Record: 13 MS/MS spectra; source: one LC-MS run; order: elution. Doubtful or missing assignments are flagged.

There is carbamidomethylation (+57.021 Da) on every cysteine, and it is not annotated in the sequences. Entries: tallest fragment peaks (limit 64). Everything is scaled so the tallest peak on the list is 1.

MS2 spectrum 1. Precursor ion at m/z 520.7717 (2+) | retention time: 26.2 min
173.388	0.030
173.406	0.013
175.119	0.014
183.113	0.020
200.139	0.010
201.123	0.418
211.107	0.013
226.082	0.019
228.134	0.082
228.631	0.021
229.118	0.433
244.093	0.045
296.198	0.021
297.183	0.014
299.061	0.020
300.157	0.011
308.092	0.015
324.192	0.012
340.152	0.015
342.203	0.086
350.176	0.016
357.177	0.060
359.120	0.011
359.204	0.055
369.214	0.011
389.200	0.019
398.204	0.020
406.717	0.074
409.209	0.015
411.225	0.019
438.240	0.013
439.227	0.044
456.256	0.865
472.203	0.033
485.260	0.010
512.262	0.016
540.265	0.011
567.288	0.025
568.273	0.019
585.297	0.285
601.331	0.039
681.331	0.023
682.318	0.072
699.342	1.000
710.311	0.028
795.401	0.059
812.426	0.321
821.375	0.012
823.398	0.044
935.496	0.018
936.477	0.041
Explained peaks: 175.119 -> y1 +R; 359.204 -> y3 +PS; 456.256 -> y4 +P; 228.631 -> y4^2; 699.342 -> y6 +NE; 350.176 -> y6^2; 812.426 -> y7 +I; 406.717 -> y7^2; 229.118 -> b2 +DL; 342.203 -> b3 +I; 568.273 -> y5-17; 681.331 -> y6-18; 682.318 -> y6-17; 795.401 -> y7-17; 398.204 -> y7-17^2; 211.107 -> b2-18; 324.192 -> b3-18; 438.240 -> b4-18; 201.123 -> a2; 512.262 -> parent-17^2; 200.139 -> internal-IN-28; 226.082 -> internal-NE-18; 228.134 -> internal-IN; 244.093 -> internal-NE; 357.177 -> internal-INE
What it could be:
1) DLINEPPSR - confident, 99%
Bond coverage: 5 of 8 | Species: Ferrimicrobium acidiphilum | Order not shown by the fragments: D1-L2, N4-E5, P7-S8

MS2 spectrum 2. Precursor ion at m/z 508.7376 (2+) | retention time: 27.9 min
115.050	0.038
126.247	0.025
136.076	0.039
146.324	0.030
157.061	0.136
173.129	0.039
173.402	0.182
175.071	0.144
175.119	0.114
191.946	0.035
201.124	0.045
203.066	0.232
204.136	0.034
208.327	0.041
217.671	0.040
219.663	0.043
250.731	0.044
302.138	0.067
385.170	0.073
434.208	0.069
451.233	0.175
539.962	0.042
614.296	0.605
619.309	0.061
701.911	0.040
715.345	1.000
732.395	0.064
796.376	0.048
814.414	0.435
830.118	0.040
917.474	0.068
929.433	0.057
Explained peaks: 175.119 -> y1 +R; 451.233 -> y3 +FE; 614.296 -> y4 +Y; 715.345 -> y5 +T; 814.414 -> y6 +V; 929.433 -> y7 +D; 203.066 -> b2 +SD; 302.138 -> b3 +V; 434.208 -> y3-17; 385.170 -> b4-18; 175.071 -> a2; 173.129 -> internal-VT-28; 201.124 -> internal-VT; 136.076 -> immonium Y
What it could be:
1) SDVTYFER - confident, 99%
Bond coverage: 6 of 7 | Species: Ferrimicrobium acidiphilum | Order not shown by the fragments: F6-E7

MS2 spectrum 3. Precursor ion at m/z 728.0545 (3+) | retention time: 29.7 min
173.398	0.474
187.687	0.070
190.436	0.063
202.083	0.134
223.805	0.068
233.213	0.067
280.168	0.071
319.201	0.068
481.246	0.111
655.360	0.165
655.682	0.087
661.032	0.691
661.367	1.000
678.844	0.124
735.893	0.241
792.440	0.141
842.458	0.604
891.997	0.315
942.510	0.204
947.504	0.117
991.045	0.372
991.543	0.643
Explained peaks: 319.201 -> y3 +TAK; 678.844 -> y13^2; 842.458 -> y16^2 +TIL; 891.997 -> y17^2 +V; 942.510 -> y18^2 +T; 991.045 -> y19^2 +P; 661.032 -> y19^3; 202.083 -> b2 +SN; 481.246 -> b5-18; 661.367 -> y19^3+i; 991.543 -> y19^2+i
What it could be:
1) SNPTVTILSQHQATNGTLTAK - probable, 90%
Bond coverage: 6 of 20 | Species: Ferrimicrobium acidiphilum | Order not shown by the fragments: S1-N2, T6-L8, S9-L18, T19-K21

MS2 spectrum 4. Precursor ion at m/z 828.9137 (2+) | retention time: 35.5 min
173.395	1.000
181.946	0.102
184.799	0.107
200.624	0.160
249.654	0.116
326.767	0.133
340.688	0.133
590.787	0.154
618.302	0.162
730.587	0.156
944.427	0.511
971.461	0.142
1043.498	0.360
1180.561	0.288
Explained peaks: 618.302 -> y5; 944.427 -> y7 +YY; 1043.498 -> y8 +V; 1180.561 -> y9 +H; 590.787 -> y9^2
What it could be:
1) SYLLHVYYPSMQR - probable, 90%
Bond coverage: 4 of 12 | Species: Ferrimicrobium acidiphilum | Order not shown by the fragments: S1-L4, P9-R13

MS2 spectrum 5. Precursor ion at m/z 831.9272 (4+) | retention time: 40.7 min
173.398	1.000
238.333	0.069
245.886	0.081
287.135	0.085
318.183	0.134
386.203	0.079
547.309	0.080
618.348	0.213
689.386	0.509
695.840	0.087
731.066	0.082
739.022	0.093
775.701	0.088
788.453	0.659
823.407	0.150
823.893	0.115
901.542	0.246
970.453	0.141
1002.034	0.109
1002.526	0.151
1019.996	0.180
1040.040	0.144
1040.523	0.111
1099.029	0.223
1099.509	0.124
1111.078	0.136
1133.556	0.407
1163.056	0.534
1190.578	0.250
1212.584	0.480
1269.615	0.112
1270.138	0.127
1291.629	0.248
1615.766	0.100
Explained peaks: 547.309 -> y5; 618.348 -> y6 +A; 689.386 -> y7 +A; 788.453 -> y8 +V; 901.542 -> y9 +I; 287.135 -> b3 +SAQ; 386.203 -> b4 +V; 1099.029 -> b22^2; 1163.056 -> b23^2 +Q; 775.701 -> b23^3; 1212.584 -> b24^2 +V
What it could be:
1) SAQVFEADGLSPAGHYHSLSAAQVIVAASIAEK - probable, 90%
Bond coverage: 9 of 32 | Species: Ferrimicrobium acidiphilum | Order not shown by the fragments: S1-Q3, F5-A22, S29-K33

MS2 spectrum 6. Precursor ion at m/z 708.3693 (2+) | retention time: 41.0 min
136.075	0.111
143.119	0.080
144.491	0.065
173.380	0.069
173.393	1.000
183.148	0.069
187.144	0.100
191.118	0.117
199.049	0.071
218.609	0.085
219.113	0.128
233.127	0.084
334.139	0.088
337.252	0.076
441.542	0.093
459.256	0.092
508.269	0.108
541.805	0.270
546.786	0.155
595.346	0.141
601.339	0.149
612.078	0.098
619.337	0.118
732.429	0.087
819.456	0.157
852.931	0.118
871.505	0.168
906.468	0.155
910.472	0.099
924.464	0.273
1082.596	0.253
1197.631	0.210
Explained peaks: 459.256 -> y4; 871.505 -> y7 +WIL; 1082.596 -> y9 +PN; 541.805 -> y9^2; 1197.631 -> y10 +D; 219.113 -> b2 +AF; 334.139 -> b3 +D; 191.118 -> a2
What it could be:
1) AFDPNWILNPTK - probable, 90%
Bond coverage: 4 of 11 | Species: Ferrimicrobium acidiphilum | Order not shown by the fragments: A1-F2, P4-N5, W6-L8, N9-K12

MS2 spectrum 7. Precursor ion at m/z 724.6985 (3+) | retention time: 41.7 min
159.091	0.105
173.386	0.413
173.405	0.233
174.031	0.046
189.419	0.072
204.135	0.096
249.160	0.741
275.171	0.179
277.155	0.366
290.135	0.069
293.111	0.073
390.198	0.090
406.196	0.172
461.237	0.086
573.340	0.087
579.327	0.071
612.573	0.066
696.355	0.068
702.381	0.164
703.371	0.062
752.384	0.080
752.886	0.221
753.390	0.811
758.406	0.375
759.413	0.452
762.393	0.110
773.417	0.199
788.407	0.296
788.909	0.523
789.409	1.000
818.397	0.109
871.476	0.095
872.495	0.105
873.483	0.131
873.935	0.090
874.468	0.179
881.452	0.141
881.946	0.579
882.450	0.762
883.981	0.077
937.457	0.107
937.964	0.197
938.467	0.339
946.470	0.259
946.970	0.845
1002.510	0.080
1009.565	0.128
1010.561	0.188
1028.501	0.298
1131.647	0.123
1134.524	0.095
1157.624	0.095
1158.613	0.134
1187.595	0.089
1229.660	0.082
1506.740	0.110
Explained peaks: 573.340 -> y5; 702.381 -> y6 +E; 773.417 -> y7 +A; 874.468 -> y8 +T; 1002.510 -> y9 +Q; 762.393 -> b7; 818.397 -> y15-17^2
What it could be:
1) LSGYVLESFSSQTAEVDALR - probable, 90%
Bond coverage: 6 of 19 | Species: Ferrimicrobium acidiphilum | Order not shown by the fragments: L1-E7, S8-S11, V16-R20

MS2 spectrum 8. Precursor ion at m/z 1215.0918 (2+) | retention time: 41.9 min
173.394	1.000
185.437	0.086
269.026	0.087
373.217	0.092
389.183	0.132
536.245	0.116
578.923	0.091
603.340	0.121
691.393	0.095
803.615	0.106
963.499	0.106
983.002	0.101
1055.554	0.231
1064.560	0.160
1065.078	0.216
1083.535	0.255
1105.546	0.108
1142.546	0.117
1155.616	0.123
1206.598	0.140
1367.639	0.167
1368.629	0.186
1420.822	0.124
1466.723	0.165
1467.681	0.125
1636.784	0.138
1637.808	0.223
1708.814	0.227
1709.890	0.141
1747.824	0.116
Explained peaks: 1105.546 -> y10; 1367.639 -> y12 +FD; 1466.723 -> y13 +V; 1636.784 -> y15 +GL; 536.245 -> b4; 963.499 -> b9; 1206.598 -> parent-17^2
What it could be:
1) FPYQSVAGLVFDSGSYHANLEK - possible, 60%

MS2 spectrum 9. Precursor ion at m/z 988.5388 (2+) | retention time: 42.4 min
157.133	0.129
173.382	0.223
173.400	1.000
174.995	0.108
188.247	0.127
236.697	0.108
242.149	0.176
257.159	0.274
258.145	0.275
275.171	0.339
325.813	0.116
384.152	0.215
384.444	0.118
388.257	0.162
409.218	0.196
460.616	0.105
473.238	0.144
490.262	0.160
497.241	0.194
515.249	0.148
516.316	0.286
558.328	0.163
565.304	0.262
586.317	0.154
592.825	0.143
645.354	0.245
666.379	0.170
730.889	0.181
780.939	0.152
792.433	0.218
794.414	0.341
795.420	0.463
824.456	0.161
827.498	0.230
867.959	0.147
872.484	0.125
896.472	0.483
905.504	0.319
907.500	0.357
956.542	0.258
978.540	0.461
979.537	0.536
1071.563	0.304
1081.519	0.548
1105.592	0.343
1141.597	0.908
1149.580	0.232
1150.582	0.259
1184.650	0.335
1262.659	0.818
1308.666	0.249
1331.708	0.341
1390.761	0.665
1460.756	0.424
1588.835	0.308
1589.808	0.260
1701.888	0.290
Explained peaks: 275.171 -> y2 +QK; 388.257 -> y3 +I; 516.316 -> y4 +Q; 645.354 -> y5 +E; 792.433 -> y6 +F; 905.504 -> y7 +L; 1149.580 -> y9 +ED; 1262.659 -> y10 +L; 1390.761 -> y11 +K; 780.939 -> y13^2 +GI; 824.456 -> y14^2 +S; 867.959 -> y15^2 +S; 896.472 -> y16^2 +G; 242.149 -> b3 +AIG; 473.238 -> b6 +SSG; 586.317 -> b7 +I; 827.498 -> b9 +KL; 956.542 -> b10 +E; 1071.563 -> b11 +D; 1184.650 -> b12 +L; 592.825 -> b12^2; 1331.708 -> b13 +F; 1460.756 -> b14 +E; 730.889 -> b14^2; 1588.835 -> b15 +Q; 1701.888 -> b16 +I; 257.159 -> y2-18; 258.145 -> y2-17; 157.133 -> a2; 558.328 -> a7; 979.537 -> parent-18^2; 1150.582 -> y9+i
What it could be:
1) AIGSSGIKLEDLFEQIQK - confident, 99%
Bond coverage: 15 of 17 | Species: Ferrimicrobium acidiphilum | Order not shown by the fragments: A1-I2, Q17-K18

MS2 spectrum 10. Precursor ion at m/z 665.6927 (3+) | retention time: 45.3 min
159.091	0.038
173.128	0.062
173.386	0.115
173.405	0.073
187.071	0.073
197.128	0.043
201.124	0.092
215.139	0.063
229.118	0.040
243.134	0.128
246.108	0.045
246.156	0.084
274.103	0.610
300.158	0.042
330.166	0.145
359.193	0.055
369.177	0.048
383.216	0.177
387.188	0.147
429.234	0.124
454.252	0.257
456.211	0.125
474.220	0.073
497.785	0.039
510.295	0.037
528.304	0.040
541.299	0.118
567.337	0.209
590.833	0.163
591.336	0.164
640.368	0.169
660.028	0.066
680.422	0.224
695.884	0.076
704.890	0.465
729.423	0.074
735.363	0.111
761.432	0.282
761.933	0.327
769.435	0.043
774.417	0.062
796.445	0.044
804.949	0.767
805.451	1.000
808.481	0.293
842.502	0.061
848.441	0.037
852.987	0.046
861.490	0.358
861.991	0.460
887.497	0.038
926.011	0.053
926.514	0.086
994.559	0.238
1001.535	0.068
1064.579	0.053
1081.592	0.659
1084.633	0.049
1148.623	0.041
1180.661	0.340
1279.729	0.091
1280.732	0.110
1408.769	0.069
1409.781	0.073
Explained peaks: 246.156 -> y2 +AR; 383.216 -> y3 +H; 454.252 -> y4 +A; 567.337 -> y5 +L; 680.422 -> y6 +L; 808.481 -> y7 +Q; 994.559 -> y8 +W; 497.785 -> y8^2; 1081.592 -> y9 +S; 541.299 -> y9^2; 1180.661 -> y10 +V; 590.833 -> y10^2; 1279.729 -> y11 +V; 640.368 -> y11^2; 1408.769 -> y12 +E; 704.890 -> y12^2; 761.432 -> y13^2 +I; 804.949 -> y14^2 +S; 861.490 -> y15^2 +L; 926.011 -> y16^2 +E; 274.103 -> b3 +SGE; 387.188 -> b4 +L; 474.220 -> b5 +S; 695.884 -> y12-18^2; 369.177 -> b4-18; 456.211 -> b5-18; 246.108 -> a3; 359.193 -> a4; 173.128 -> internal-LS-28; 187.071 -> internal-GE; 201.124 -> internal-LS; 215.139 -> internal-EL-28; 229.118 -> internal-EV; 243.134 -> internal-EL; 300.158 -> internal-GEL; 330.166 -> internal-ELS; 429.234 -> internal-SIEV; 159.091 -> immonium W; 591.336 -> y10^2+i; 761.933 -> y13^2+i; 805.451 -> y14^2+i; 861.991 -> y15^2+i; 926.514 -> y16^2+i; 1280.732 -> y11+i; 1409.781 -> y12+i
What it could be:
1) SGELSIEVVSWQLLAHAR - confident, 99%
Bond coverage: 15 of 17 | Species: Ferrimicrobium acidiphilum | Order not shown by the fragments: S1-G2, A17-R18

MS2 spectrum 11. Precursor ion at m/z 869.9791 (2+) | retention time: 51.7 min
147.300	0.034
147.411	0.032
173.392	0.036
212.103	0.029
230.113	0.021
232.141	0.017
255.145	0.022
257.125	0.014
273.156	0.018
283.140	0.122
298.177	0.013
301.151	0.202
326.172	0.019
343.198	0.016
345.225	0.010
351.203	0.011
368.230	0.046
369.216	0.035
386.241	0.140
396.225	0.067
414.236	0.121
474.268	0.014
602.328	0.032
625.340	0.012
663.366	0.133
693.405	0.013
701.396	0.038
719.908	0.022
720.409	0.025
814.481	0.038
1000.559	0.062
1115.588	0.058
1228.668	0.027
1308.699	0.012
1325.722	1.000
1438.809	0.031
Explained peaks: 232.141 -> y2 +GR; 345.225 -> y3 +L; 474.268 -> y4 +E; 602.328 -> y5 +Q; 701.396 -> y6 +V; 814.481 -> y7 +L; 1000.559 -> y8 +W; 1115.588 -> y9 +D; 1228.668 -> y10 +L; 1325.722 -> y11 +P; 663.366 -> y11^2; 1438.809 -> y12 +I; 719.908 -> y12^2; 230.113 -> b3 +AGT; 301.151 -> b4 +A; 414.236 -> b5 +I; 1308.699 -> y11-17; 212.103 -> b3-18; 283.140 -> b4-18; 396.225 -> b5-18; 273.156 -> a4; 386.241 -> a5; 326.172 -> internal-PLD; 343.198 -> internal-GTAI; 625.340 -> internal-PLDWL; 720.409 -> y12^2+i
What it could be:
1) AGTAIPLDWLVQELGR - confident, 99%
Bond coverage: 12 of 15 | Species: Ferrimicrobium acidiphilum | Order not shown by the fragments: A1-T3, G15-R16

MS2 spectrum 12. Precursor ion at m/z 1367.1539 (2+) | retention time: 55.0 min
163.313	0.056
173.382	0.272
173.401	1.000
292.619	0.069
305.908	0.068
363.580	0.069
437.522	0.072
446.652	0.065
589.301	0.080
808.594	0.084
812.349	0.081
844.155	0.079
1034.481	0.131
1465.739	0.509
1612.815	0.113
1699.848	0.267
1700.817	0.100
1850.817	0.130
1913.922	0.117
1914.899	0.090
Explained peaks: 589.301 -> y6; 1465.739 -> y14; 1612.815 -> y15 +F; 1699.848 -> y16 +S; 1913.922 -> y18 +DV; 1034.481 -> b10
What it could be:
1) SSDFAQALDVSFPDGISLFFDNVGGK - possible, 60%

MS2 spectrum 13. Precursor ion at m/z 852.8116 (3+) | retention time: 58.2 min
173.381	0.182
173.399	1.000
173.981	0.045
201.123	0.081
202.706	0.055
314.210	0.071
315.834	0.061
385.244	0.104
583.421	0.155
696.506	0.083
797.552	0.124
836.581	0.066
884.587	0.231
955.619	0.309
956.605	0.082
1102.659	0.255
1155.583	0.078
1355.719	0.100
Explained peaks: 583.421 -> y5; 696.506 -> y6 +L; 797.552 -> y7 +T; 884.587 -> y8 +S; 955.619 -> y9 +A; 1102.659 -> y10 +M[Oxidation]; 201.123 -> b2 +SL; 314.210 -> b3 +L; 385.244 -> b4 +A; 1355.719 -> b13
What it could be:
1) SLLALSVQALDDEVM[Oxidation]ASTLPILLK - probable, 90%
Bond coverage: 10 of 23 | Species: Ferrimicrobium acidiphilum | Order not shown by the fragments: S1-L2, L5-E13, P20-K24

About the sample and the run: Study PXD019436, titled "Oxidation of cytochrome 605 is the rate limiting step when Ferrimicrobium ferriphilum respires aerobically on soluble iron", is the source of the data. The sample material stems from Ferrimicrobium acidiphilum DSM 19497. Recorded for this sample: run type: fraction series; strain: DSM 19497; material: cells; fraction: basic reverse phase fraction 03. Protease: trypsin. Tandem mass spectra were obtained on Orbitrap Fusion by means of HCD fragmentation.